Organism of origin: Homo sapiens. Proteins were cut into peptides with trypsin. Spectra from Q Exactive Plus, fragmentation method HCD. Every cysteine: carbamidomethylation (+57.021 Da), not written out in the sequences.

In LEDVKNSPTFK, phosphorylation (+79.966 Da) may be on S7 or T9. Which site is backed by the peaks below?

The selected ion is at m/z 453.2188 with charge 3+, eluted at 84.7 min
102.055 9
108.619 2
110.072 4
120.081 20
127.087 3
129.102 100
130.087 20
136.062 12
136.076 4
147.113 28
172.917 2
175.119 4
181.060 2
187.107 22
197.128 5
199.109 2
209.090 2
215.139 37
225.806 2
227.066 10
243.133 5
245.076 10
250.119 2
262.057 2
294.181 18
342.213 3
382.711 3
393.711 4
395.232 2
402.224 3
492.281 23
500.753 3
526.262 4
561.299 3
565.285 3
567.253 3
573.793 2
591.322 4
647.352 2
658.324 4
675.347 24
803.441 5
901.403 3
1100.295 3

LEDVKNS[+79.9663]PTFK, modified at S7. There is a fit between y3 at 395.232 and y4 at 492.281 and S7, and none between y3 at 395.232 and y4 at 492.281 and T9.

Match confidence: confident
Peak annotations:
102.055	immonium E
120.081	immonium F
129.102	y1-H2O
130.087	y1-NH3
147.113	y1
199.109	int. PT
215.139	a2
227.066	int. ED-H2O
243.133	b2
245.076	int. ED
294.181	y2
342.213	int. VKN
395.232	y3
402.224	y7-H3PO4 2+
492.281	y4
500.753	y8 2+
561.299	y5-H3PO4
573.793	y10-H3PO4 2+
675.347	y6-H3PO4
803.441	y7-H3PO4
901.403	y7